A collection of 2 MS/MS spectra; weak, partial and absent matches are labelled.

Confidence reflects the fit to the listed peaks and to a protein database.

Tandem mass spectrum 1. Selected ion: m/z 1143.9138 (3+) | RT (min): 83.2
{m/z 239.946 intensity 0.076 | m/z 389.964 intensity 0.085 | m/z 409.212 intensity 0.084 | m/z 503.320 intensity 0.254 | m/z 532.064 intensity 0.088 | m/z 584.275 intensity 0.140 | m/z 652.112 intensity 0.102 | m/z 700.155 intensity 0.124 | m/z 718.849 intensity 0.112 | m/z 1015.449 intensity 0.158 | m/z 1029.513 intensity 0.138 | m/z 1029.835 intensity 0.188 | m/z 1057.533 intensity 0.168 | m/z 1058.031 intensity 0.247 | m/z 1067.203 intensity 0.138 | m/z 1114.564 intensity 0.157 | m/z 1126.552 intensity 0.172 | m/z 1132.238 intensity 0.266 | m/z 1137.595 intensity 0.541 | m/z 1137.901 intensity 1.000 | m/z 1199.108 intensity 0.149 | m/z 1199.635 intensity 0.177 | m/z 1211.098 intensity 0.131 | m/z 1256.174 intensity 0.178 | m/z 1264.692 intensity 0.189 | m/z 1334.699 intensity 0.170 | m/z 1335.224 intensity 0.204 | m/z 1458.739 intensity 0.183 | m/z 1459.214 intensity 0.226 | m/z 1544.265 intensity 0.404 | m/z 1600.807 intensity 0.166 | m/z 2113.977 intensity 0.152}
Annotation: y5 (503.320), b6-NH3 (584.275), b10-NH3 (1015.449), y19^2+ (1058.031), y20^2+ (1114.564), precursor-H2O^3+ (1137.901), y22^2+ (1199.635), y23^2+ (1256.174), y11 (1264.692), y25^2+ (1335.224), y27^2+ (1458.739), y29^2+ (1544.265), y30^2+ (1600.807)
Peptide call: QTIGNSC[Carbamidomethyl]GTIGLIHAVAN[Deamidated]NQDKLEFEDGSVLK
Confidence in the match: 35%
Other contenders: QTIGNSC[Carbamidomethyl]GTIGLIHAVANN[Deamidated]QDKLEFEDGSVLK, probability 35%; QTIGNSC[Carbamidomethyl]GTIGLIHAVANNQ[Deamidated]DKLEFEDGSVLK, probability 15%; something else, probability 15%

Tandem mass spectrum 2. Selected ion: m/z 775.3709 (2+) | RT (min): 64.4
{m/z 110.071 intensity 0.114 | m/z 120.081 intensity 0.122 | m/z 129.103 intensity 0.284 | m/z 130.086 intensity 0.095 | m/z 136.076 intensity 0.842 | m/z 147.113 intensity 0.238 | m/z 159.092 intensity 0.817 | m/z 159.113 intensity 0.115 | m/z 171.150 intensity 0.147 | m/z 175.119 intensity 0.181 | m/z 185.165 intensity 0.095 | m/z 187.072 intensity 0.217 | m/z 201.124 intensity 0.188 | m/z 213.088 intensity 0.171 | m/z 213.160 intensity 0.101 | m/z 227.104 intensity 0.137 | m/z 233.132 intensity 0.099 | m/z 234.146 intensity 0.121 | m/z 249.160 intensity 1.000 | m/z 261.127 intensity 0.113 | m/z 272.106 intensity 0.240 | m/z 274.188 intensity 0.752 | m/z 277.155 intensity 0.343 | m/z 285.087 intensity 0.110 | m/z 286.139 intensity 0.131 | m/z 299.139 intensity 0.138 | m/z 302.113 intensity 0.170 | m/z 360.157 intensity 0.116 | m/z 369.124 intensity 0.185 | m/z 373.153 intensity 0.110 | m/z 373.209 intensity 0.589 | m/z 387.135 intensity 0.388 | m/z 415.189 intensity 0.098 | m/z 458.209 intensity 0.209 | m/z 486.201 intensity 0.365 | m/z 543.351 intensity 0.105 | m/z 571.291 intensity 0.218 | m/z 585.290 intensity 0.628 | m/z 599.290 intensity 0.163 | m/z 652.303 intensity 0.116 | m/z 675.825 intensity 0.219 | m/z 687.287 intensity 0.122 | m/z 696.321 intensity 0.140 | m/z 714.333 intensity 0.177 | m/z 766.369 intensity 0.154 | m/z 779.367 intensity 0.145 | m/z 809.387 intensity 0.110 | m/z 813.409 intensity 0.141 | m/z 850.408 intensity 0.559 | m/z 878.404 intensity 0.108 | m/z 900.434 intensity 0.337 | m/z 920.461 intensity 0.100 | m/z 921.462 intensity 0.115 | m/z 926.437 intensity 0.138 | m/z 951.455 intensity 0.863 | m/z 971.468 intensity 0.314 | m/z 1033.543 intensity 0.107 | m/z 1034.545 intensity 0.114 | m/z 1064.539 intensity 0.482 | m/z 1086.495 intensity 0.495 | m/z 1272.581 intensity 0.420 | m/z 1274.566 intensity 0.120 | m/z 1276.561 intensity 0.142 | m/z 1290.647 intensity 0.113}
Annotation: y1-H2O (129.103), y1-NH3 (130.086), immonium Y (136.076), y1 (147.113), immonium W (159.092), internal DA (187.072), internal PD (213.088), internal EP (227.104), a2 (249.160), b2 (277.155), internal WD (302.113), internal WDA (373.153), y3 (373.209), y5 (585.290), y6-H2O (696.321), y6 (714.333), y7 (813.409), y8 (900.434), y9 (971.468), y10 (1086.495), y11 (1272.581)
Peptide call: YLWDASVEPDPEK selected as M+1
Confidence in the match: 90%
Other contenders: none

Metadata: The sample derives from Mus musculus. The sample: material: brain tryptic digest; dose: 100 ng peptide injected. Enzyme: trypsin. Fragment spectra were generated by HCD and measured on Q Exactive.